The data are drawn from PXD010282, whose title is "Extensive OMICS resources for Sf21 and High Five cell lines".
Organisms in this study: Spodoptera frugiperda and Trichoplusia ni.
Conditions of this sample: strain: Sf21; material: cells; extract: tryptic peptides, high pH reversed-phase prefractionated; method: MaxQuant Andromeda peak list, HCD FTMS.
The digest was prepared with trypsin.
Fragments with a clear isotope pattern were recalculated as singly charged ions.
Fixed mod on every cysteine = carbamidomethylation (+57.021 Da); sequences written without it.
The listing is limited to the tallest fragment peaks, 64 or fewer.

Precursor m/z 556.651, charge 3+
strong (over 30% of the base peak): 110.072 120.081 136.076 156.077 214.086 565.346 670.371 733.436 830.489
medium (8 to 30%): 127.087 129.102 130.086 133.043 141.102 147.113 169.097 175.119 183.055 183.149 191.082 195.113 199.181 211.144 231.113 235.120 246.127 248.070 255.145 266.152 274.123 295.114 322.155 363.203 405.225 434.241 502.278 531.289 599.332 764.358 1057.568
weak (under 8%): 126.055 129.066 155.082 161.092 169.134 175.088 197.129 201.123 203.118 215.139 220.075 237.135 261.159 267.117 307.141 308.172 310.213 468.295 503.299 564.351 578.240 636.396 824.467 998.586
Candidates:
1. HVAPPPAPAPPAPPVPR	very strong
Monoisotopic mass: 1666.9307 Da | Backbone bonds with an ion: 11 of 16 | From protein: Uncharacterized protein LOC118266793 (LOC118266793, A0A9R0E5K7) | Position in protein: 638-654 | Neutral mass: 1666.931 Da | Order taken from the database: H1-V2, P8-A9, P11-A12, P14-P16
Fragment ions: 175.119 [y1+], 468.295 [y4+], 565.346 [y5+], 733.436 [y7+], 830.489 [y8+], 998.586 [y10+], 237.135 [b2+], 308.172 [b3+], 405.225 [b4+], 203.118 [b4++], 502.278 [b5+], 599.332 [b6+], 670.371 [b7+], 255.145 [y2-NH3+], 141.102 [internal-AP-CO], 169.097 [internal-AP], 169.134 [internal-PV-CO], 195.113 [internal-PP], 197.129 [internal-PV], 266.152 [internal-APP], 363.203 [internal-APPP], 434.241 [internal-PPAPA], 110.072 [imm(H)]